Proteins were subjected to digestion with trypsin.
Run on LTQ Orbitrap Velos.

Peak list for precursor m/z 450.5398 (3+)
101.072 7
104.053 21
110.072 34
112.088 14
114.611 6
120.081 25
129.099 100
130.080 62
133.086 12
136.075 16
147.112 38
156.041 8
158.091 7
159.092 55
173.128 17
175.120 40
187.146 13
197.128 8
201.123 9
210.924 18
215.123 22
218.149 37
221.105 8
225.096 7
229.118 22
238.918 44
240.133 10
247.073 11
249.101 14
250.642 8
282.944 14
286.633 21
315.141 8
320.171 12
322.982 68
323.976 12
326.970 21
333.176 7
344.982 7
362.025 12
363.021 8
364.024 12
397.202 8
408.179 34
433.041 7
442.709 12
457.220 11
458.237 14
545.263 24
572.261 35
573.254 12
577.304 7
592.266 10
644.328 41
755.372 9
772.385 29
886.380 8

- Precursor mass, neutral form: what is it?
  M = (m/z − 1.00728) × 3 = 1348.598 Da.

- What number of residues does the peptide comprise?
  It has 11 residues.

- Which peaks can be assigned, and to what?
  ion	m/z
imm. M	104.053
imm. H	110.072
imm. R-NH3	112.088
imm. Y	136.075
y1	147.112
imm. W	159.092
y2-NH3	201.123
y2	218.149
b3 2+	229.118
b4 2+	286.633
b2	320.171
y3	333.176
b6 2+	408.179
b3	457.220
b4	572.261
y6	592.266
b7	886.380

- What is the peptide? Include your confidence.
  RYHDWGAMDAK
Confidence: high, 99%
Lower-ranked matches: none close

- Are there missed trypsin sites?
  1 skipped, after R1.

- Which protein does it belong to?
  Gamma-crystallin A (Cryga, P04345), residues 153 to 163.

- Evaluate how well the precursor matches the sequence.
  Theoretical m/z 450.5400; mass error -0.5 ppm.